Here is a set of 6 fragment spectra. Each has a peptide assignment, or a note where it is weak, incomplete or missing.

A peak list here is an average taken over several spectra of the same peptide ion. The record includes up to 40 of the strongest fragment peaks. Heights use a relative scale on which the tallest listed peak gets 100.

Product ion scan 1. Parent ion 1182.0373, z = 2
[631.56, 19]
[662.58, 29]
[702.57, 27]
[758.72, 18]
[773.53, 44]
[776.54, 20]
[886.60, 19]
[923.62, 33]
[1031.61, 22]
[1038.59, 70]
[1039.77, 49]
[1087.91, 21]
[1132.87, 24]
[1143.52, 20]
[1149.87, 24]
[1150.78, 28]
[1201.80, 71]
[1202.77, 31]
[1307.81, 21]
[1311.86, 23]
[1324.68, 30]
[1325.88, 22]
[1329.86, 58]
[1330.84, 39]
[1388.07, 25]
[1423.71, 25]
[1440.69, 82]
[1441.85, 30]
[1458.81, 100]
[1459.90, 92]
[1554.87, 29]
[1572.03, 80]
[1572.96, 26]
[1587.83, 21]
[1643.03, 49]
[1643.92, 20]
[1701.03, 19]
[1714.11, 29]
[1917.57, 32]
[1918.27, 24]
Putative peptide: TVDDFAAAIEQ[+0.9840]YDFNSEIGTR (almost certain, 99%)
PTMs: deamidation on Q11; Calculated monoisotopic mass: 2362.0601 Da; Bond coverage: 8 of 20; Protein: Small ribosomal subunit protein bS1c (RPS1, Q93VC7); Order taken from the database: T1-A7, I9-E10, S16-R21
Interpreted peaks: {"631.56": "b6-H2O", "662.58": "y6", "702.57": "b7-H2O", "773.53": "b8-H2O", "776.54": "y7", "886.60": "b9-H2O", "923.62": "y8", "1038.59": "y9", "1039.77": "y9 13C", "1201.80": "y10", "1202.77": "y10 13C", "1307.81": "b12-H2O", "1330.84": "y11", "1423.71": "b13-NH3", "1440.69": "b13", "1554.87": "y13-H2O", "1572.96": "y13", "1587.83": "b14", "1643.92": "y14"}

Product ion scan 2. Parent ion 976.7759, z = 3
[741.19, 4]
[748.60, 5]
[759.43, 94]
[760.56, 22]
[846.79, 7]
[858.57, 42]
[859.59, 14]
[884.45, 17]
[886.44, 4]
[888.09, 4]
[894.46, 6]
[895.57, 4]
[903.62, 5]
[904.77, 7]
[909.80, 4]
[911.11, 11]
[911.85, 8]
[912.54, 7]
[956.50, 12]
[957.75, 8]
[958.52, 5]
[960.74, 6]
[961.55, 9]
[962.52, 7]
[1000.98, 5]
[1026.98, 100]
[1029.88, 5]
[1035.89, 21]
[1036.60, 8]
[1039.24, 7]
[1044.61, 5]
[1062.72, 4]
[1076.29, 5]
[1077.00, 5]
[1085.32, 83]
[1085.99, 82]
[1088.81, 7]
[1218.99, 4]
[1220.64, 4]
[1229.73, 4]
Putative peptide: [+28.0313]-LSEITQAIDDDDT[+79.9663]DDESVVPTSGELK[+28.0313] (less likely, 30%) or [+28.0313]-LSEITQAIDDDDTDDES[+79.9663]VVPTSGELK[+28.0313] (less likely, 15%) or [+28.0313]-LSEIT[+79.9663]QAIDDDDTDDESVVPTSGELK[+28.0313] (less likely, 5%) or [+28.0313]-LS[+79.9663]EITQAIDDDDTDDESVVPTSGELK[+28.0313] (less likely, 5%)
Positional isomers that this scan does not fully resolve.
Interpreted peaks for the leading candidate: {"759.43": "y7", "760.56": "y7 13C", "858.57": "y8", "859.59": "y8 13C", "884.45": "b8", "956.50": "y17-H2O^2", "1026.98": "b18-H2O^2", "1035.89": "b18^2", "1044.61": "y10", "1085.32": "b19^2 or b20-H3PO4^2"}

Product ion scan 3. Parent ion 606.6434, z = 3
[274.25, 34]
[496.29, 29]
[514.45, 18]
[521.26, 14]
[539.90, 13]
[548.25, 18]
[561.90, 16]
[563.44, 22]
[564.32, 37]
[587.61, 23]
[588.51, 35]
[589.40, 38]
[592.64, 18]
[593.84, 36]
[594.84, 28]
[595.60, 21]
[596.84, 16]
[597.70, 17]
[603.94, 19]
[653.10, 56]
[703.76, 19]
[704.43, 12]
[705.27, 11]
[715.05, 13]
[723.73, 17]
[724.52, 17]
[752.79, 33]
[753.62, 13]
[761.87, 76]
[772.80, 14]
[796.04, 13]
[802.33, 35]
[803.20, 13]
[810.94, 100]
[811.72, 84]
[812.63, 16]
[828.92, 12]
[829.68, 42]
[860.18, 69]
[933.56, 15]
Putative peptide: [+28.0313]-AVDSLPLPRPSS[+79.9663]SEVR (less likely, 30%) or [+28.0313]-AVDSLPLPRPSSS[+79.9663]EVR (less likely, 25%) or [+28.0313]-AVDSLPLPRPS[+79.9663]SSEVR (less likely, 25%) or [+28.0313]-AVDS[+79.9663]LPLPRPSSSEVR (less likely, 5%)
Positional isomers that this scan does not fully resolve.
Interpreted peaks for the leading candidate: {"274.25": "y2", "496.29": "b5-H2O", "514.45": "b5", "548.25": "y9^2", "653.10": "y11^2", "752.79": "y13^2", "772.80": "b14^2", "860.18": "y15^2"}

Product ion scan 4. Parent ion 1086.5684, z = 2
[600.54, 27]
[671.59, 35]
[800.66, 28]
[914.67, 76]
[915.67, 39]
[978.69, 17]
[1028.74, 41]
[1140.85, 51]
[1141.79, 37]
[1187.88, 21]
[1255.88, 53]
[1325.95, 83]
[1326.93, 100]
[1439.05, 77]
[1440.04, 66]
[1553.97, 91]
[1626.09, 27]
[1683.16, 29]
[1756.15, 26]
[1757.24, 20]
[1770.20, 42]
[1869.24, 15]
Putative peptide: TPGFSGADLANLLN[+0.9840]EAAILAGR (highly likely, 95%)
PTMs: deamidation on N14; Calculated monoisotopic mass: 2171.1222 Da; Bond coverage: 12 of 21; Order taken from the database: T1-F4, A7-D8, A17-R22
Interpreted peaks: {"600.54": "y6", "671.59": "y7", "800.66": "y8", "915.67": "y9", "978.69": "y20-H2O^2", "1028.74": "y10", "1141.79": "y11", "1255.88": "y12", "1326.93": "y13", "1440.04": "y14", "1626.09": "y16", "1683.16": "y17", "1770.20": "y18"}

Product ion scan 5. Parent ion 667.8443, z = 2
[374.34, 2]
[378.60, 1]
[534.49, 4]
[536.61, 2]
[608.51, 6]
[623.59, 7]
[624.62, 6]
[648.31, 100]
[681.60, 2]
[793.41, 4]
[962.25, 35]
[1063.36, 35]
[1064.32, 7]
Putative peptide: [+42.0106]-MEFWGVAVTPK[+28.0313] (about even, 60%)
Interpreted peaks: {"681.60": "y7-H2O", "962.25": "b8", "1063.36": "b9", "1064.32": "b9 13C"}

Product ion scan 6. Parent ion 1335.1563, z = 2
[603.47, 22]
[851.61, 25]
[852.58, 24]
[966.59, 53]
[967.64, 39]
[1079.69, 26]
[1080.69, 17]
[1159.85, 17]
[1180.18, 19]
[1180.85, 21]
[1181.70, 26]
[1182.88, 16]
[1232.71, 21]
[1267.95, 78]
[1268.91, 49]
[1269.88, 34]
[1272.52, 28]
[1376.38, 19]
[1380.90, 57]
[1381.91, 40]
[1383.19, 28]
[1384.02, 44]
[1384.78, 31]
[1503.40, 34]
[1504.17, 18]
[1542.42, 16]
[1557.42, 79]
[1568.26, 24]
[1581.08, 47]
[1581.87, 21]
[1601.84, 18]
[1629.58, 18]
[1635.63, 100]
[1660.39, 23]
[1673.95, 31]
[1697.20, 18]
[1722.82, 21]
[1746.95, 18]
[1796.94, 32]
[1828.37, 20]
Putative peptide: EAFVGN[+0.9840]LDQNSILSTLDTFSGGGIGR (about even, 40%) or EAFVGNLDQN[+0.9840]SILSTLDTFSGGGIGR (less likely, 30%) or EAFVGNLDQ[+0.9840]NSILSTLDTFSGGGIGR (less likely, 20%)
Positional isomers that this scan does not fully resolve.
Protein: Preprotein translocase subunit SCY1, chloroplastic (SCY1, Q38885)
Interpreted peaks for the leading candidate: {"603.47": "y7", "851.61": "y9", "966.59": "y10", "967.64": "y10 13C", "1079.69": "y11", "1080.69": "y11 13C", "1180.85": "y12", "1267.95": "y13", "1268.91": "y13 13C", "1380.90": "y14", "1381.91": "y14 13C", "1581.08": "y16"}

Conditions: Sample species: Arabidopsis thaliana. The peptide ions were fragmented by CID. Fragment masses are of low resolution, good to about 0.5 m/z.